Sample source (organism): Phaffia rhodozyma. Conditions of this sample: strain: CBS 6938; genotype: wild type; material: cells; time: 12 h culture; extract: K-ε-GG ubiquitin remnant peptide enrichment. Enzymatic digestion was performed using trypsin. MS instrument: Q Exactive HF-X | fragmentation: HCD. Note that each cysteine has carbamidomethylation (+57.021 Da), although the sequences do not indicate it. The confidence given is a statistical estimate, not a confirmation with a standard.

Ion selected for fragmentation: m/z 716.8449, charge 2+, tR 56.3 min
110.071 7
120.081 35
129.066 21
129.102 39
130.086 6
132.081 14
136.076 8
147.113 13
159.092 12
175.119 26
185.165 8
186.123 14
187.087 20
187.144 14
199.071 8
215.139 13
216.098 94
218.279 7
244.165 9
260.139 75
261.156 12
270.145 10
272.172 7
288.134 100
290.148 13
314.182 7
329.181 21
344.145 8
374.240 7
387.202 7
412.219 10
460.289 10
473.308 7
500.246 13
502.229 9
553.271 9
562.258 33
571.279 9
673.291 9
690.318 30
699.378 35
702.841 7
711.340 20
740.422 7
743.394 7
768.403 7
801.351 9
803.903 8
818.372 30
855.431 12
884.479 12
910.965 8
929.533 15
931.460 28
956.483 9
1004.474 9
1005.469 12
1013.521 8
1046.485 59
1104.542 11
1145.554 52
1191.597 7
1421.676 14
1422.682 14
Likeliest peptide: TWVDLQQGSQDR (prob. 99%)
Formula: C60H93N19O22 | Calculated mass: 1431.6743 Da | Explained intensity: 42% | Bond coverage: 8 of 11 | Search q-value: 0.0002 | Observed mass: 1431.675 Da | Residues the ladder does not order: T1-W2, G8-Q10
Fragment annotation:
imm W 159.092
y1 175.119
a2 260.139
b2 288.134
y2 290.148
b3 387.202
b4 502.229
y5 562.258
y6-NH3 673.291
y6 690.318
y7-NH3 801.351
y7 818.372
y8 931.460
y9 1046.485
y10 1145.554
Further peaks fit a co-eluting peptide: SQLTIGKPSSGHTSGYYLPR, charge 3, m/z 717.04; its peaks: b2 216.098, y2 272.172, b3 329.181, y6 768.403, y7 855.431, y8 956.483, y13 1421.676